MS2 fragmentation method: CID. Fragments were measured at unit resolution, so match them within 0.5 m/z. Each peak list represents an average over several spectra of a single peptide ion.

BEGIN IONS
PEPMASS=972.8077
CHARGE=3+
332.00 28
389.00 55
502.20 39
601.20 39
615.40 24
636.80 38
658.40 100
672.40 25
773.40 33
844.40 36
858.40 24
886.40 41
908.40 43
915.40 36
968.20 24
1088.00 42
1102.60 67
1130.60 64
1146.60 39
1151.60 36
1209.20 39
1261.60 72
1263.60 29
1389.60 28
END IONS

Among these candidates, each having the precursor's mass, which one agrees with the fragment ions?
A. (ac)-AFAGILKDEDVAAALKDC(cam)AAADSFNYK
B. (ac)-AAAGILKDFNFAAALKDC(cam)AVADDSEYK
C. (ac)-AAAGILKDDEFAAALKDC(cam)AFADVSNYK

A, peptide (ac)-AFAGILKDEDVAAALKDC(cam)AAADSFNYK. Ion types: b and y; matched: 19 for A, 2 for B and 1 for C.

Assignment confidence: almost certain, 99%
Fragment assignments:
b3: 332.00
b4: 389.00
b5: 502.20
b11(2+): 601.20
b6: 615.40
b12(2+): 636.80
y5: 658.40
b13(2+): 672.40
y6: 773.40
y7: 844.40
b8 or y16(2+): 858.40
y25(3+) or b17(2+): 886.40
y17(2+): 908.40
y8: 915.40
b10: 1102.60
y10: 1146.60
y21(2+): 1151.60
y11: 1261.60
y12: 1389.60